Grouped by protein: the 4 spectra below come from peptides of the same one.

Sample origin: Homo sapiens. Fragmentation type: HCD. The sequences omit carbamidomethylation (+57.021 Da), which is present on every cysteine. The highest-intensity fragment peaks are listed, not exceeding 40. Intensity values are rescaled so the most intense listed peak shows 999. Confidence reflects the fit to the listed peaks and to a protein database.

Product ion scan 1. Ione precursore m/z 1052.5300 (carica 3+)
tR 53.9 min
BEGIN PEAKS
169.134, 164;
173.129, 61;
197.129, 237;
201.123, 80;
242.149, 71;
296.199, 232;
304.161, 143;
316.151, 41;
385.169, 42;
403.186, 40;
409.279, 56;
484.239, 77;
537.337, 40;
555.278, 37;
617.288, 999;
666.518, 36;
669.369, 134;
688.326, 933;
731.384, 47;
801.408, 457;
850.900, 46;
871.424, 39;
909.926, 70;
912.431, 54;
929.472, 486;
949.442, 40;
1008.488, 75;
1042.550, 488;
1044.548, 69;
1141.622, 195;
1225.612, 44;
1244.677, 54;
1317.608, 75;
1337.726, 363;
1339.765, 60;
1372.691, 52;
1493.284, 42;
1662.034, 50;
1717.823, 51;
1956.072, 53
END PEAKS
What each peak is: {"169.134": "int. PV-CO", "173.129": "a2", "197.129": "int. PV", "201.123": "b2", "242.149": "int. LQ", "296.199": "int. PVV", "304.161": "y2", "316.151": "b3", "385.169": "b4-H2O", "403.186": "b4", "409.279": "int. PVVL", "484.239": "b5-H2O", "537.337": "int. PVVLQ", "555.278": "b6-H2O", "617.288": "y5", "669.369": "y12^2", "688.326": "b7", "801.408": "y7", "850.900": "b16-NH3^2", "909.926": "b17^2", "912.431": "y8-NH3", "929.472": "y8", "949.442": "b18-H2O^2", "1042.550": "y9", "1141.622": "y10", "1225.612": "b12", "1337.726": "y12", "1372.691": "b13", "1717.823": "b16"}
Peptide call: SLDSVAN(deam)SIHSLFSEETPVVLQLAPSEER 0.99

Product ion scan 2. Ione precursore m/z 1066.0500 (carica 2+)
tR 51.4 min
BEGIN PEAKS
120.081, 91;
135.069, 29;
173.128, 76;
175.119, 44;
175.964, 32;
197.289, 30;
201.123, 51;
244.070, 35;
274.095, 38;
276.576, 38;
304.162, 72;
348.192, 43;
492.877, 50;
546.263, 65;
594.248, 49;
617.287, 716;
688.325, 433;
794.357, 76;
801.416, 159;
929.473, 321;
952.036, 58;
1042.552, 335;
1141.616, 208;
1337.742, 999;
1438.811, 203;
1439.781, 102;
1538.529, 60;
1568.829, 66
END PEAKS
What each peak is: {"120.081": "Imm-F", "173.128": "a2", "175.119": "y1", "201.123": "b2", "304.162": "y2", "348.192": "b3", "617.287": "y5", "688.325": "y6", "794.357": "b7", "801.416": "y7", "929.473": "y8", "1042.552": "y9", "1141.616": "y10", "1337.742": "y12"}
Peptide call: SLFSEETPVVLQLAPSEER 0.99

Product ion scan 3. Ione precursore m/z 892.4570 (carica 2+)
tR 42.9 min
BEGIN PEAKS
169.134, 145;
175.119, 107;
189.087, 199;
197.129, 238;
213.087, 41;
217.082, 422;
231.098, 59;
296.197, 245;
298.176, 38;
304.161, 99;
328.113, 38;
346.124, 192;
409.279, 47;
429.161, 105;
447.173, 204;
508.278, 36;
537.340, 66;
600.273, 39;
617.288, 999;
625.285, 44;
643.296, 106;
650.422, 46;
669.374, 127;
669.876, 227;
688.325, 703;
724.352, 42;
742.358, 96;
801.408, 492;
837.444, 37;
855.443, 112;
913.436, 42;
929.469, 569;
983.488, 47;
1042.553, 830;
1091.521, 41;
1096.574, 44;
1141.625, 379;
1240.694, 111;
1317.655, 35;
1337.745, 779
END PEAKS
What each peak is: {"169.134": "int. PV-CO", "175.119": "y1", "189.087": "a2", "197.129": "int. PV", "213.087": "int. ET-H2O", "217.082": "b2", "231.098": "int. ET", "296.197": "int. PVV", "298.176": "int. TPV", "304.161": "y2", "328.113": "b3-H2O", "346.124": "b3", "409.279": "int. PVVL", "429.161": "b4-H2O", "447.173": "b4", "537.340": "int. PVVLQ", "617.288": "y5", "625.285": "b6-H2O", "643.296": "b6", "650.422": "int. PVVLQL", "669.374": "y12^2", "688.325": "y6", "724.352": "b7-H2O", "742.358": "b7", "801.408": "y7", "837.444": "b8-H2O", "855.443": "b8", "929.469": "y8", "1042.553": "y9", "1141.625": "y10", "1240.694": "y11", "1337.745": "y12"}
Peptide call: SEETPVVLQLAPSEER 0.99

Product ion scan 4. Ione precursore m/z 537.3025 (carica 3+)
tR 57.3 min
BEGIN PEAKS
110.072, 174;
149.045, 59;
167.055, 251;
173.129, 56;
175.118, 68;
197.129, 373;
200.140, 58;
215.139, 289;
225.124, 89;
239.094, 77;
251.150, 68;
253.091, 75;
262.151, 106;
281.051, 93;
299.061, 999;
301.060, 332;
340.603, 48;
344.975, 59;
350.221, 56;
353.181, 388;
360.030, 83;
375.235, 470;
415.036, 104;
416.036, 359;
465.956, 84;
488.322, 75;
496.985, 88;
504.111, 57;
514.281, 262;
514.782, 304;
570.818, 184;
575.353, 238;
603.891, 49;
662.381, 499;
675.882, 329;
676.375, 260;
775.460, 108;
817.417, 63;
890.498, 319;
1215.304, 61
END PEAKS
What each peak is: {"110.072": "Imm-H", "175.118": "y1", "215.139": "a2", "225.124": "b2-H2O", "251.150": "int. LH", "253.091": "int. HD", "262.151": "y2", "350.221": "int. VLH", "353.181": "b3-H2O", "375.235": "y3", "488.322": "y4", "514.281": "y9^2", "514.782": "y9^2+i", "570.818": "y10^2", "575.353": "y5", "662.381": "y6", "675.882": "y12-NH3^2", "775.460": "y7", "817.417": "b7-H2O", "890.498": "y8"}
Peptide call: ELQVLHDISSLLSR 0.99

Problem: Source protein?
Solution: Renin receptor (ATP6AP2, O75787).

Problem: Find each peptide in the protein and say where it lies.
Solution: SLDSVANSIHSLFSEETPVVLQLAPSEER (105-133), SLFSEETPVVLQLAPSEER (115-133), SEETPVVLQLAPSEER (118-133), ELQVLHDISSLLSR (186-199).

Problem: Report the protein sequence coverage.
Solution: In residues: 43 of 350, or 12%.